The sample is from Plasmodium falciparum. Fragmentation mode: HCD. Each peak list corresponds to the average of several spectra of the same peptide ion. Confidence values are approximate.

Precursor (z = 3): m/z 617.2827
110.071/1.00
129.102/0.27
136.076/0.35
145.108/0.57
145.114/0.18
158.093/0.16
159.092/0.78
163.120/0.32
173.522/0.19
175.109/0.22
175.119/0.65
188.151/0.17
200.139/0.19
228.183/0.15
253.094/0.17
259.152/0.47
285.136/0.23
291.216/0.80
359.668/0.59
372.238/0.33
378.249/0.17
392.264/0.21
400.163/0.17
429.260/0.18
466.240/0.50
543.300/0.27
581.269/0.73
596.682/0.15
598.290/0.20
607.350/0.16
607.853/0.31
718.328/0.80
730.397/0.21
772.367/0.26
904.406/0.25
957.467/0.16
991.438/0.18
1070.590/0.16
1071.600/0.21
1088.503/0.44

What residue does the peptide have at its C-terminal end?
That is arginine (R).

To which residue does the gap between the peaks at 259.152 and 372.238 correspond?
A gap of 113.086 fits leucine or isoleucine (L/I), residue mass 113.084.

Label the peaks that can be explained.
y_1 +R: 175.119
y_3 +QY: 466.240
y_4 +D: 581.269
y_5 +H: 718.328
y_5++: 359.668
y_6 +W: 904.406
y_7 +S: 991.438
b_1 +[iTRAQ4plex]-N: 259.152
b_2 +I: 372.238
b_3 +G: 429.260
b_4 +N: 543.300
b_6 +ND: 772.367
y_1-NH3: 158.093
internal HD: 253.094
Imm-H: 110.071
Imm-Y: 136.076
Imm-W: 159.092
whole tag: 145.108

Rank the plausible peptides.
[iTRAQ4plex]-NIGNNDSSWHDQYR (confident, 99%)

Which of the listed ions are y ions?
y1, y3, y4, y5, y6 and y7.

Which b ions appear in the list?
b1, b2, b3, b4 and b6.